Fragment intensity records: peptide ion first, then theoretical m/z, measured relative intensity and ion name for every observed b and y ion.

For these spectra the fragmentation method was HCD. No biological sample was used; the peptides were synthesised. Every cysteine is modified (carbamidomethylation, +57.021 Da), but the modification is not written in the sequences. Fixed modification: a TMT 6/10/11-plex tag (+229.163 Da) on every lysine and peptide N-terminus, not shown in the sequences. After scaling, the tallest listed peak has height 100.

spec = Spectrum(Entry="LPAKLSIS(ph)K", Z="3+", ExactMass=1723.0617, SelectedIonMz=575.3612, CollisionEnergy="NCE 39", mzs=[691.415, 591.405, 534.863, 511.344, 491.347, 440.307, 434.805, 376.276, 343.254], intensities=[4, 6, 17, 4, 14, 2, 17, 31, 100], ion=["y8²⁺", "b7²⁺", "b6²⁺", "b3", "b5²⁺", "b2", "b4²⁺", "y1", "b1"])

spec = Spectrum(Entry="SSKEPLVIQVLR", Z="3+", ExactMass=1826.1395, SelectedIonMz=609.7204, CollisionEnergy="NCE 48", mzs=[1199.740, 1100.672, 1066.662, 937.619, 890.535, 840.567, 761.492, 727.482, 720.945, 656.916, 628.414, 600.374, 550.839, 515.330, 494.297, 445.771, 404.234, 387.271, 381.250, 317.202, 288.203, 175.119], intensities=[1, 3, 3, 24, 4, 3, 2, 7, 2, 7, 10, 43, 100, 10, 36, 61, 10, 8, 15, 18, 13, 85], ion=["b7", "b6", "y9", "y8", "b4", "y7", "b3", "y6", "b9²⁺", "b8²⁺", "y5", "b7²⁺", "b6²⁺", "y4", "b5²⁺", "b4²⁺", "b2", "y3", "b3²⁺", "b1", "y2", "y1"])

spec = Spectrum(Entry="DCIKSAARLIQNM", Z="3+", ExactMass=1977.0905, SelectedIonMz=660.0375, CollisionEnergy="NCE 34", mzs=[1003.535, 916.503, 915.027, 858.006, 845.466, 817.458, 793.976, 737.442, 680.900, 618.312, 602.842, 567.323, 531.805, 505.228, 488.289, 392.160, 345.197, 264.101, 150.058], intensities=[19, 13, 13, 29, 39, 97, 29, 29, 42, 16, 52, 48, 26, 29, 58, 10, 100, 35, 29], ion=["y9", "y8", "b12²⁺", "b11²⁺", "y7", "y12²⁺", "b10²⁺", "y11²⁺", "y10²⁺", "b3", "b7²⁺", "b6²⁺", "b5²⁺", "b2", "b4²⁺", "y3", "b1", "y2", "y1"])

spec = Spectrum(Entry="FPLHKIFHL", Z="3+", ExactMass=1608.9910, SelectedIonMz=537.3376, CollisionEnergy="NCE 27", mzs=[886.571, 739.955, 671.426, 617.387, 597.892, 587.375, 541.350, 529.313, 512.319, 443.789, 416.229, 377.239, 269.161], intensities=[3, 5, 100, 4, 45, 6, 35, 9, 5, 5, 14, 6, 44], ion=["y5", "b8²⁺", "b7²⁺", "y8²⁺", "b6²⁺", "b3", "b5²⁺", "y4", "y6²⁺", "y5²⁺", "y3", "b1", "y2"])

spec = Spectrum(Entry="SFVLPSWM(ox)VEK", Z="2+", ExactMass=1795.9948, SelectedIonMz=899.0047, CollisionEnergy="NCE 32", mzs=[1480.807, 1421.734, 1333.739, 1292.691, 1234.670, 1193.623, 1121.586, 1046.587, 1024.533, 937.501, 860.508, 773.476, 751.422, 676.423, 617.839, 604.387, 563.339, 561.297, 505.318, 464.271, 376.276, 317.202], intensities=[3, 2, 3, 2, 9, 3, 42, 5, 3, 3, 7, 3, 5, 100, 2, 12, 78, 5, 15, 32, 26, 16], ion=["y10", "b10", "y9", "b9", "y8", "b8", "y7", "b7", "y6", "y5", "b6", "b5", "y4", "b4", "y8²⁺", "y3", "b3", "y7²⁺", "y2", "b2", "y1", "b1"])

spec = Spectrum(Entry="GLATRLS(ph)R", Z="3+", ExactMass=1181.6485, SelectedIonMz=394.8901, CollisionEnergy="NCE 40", mzs=[572.361, 471.313, 400.276, 364.734, 287.192, 175.119], intensities=[12, 60, 100, 20, 52, 24], ion=["b4", "b3", "b2", "b5²⁺", "b1", "y1"])

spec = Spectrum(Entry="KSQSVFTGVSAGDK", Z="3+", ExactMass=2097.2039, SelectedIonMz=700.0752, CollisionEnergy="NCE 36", mzs=[1511.790, 1392.825, 1296.700, 1293.757, 1236.735, 1209.668, 1135.688, 1110.599, 988.619, 963.531, 889.551, 862.483, 861.975, 805.462, 804.461, 802.519, 775.951, 740.432, 706.393, 696.916, 674.460, 647.382, 619.361, 618.871, 587.428, 568.347, 548.324, 494.813, 491.303, 445.279, 401.763, 376.276, 353.700, 337.734, 294.218], intensities=[2, 4, 4, 9, 6, 4, 12, 23, 16, 37, 13, 52, 13, 17, 5, 6, 6, 27, 95, 42, 2, 100, 62, 52, 6, 70, 56, 80, 10, 62, 17, 65, 1, 4, 3], ion=["y13", "b9", "y11", "b8", "b7", "y10", "b6", "y9", "b5", "y8", "b4", "y7", "b13²⁺", "y6", "b12²⁺", "b3", "b11²⁺", "b10²⁺", "y5", "b9²⁺", "b2", "b8²⁺", "y4", "b7²⁺", "b1", "b6²⁺", "y3", "b5²⁺", "y2", "b4²⁺", "b3²⁺", "y1", "y5²⁺", "b2²⁺", "b1²⁺"])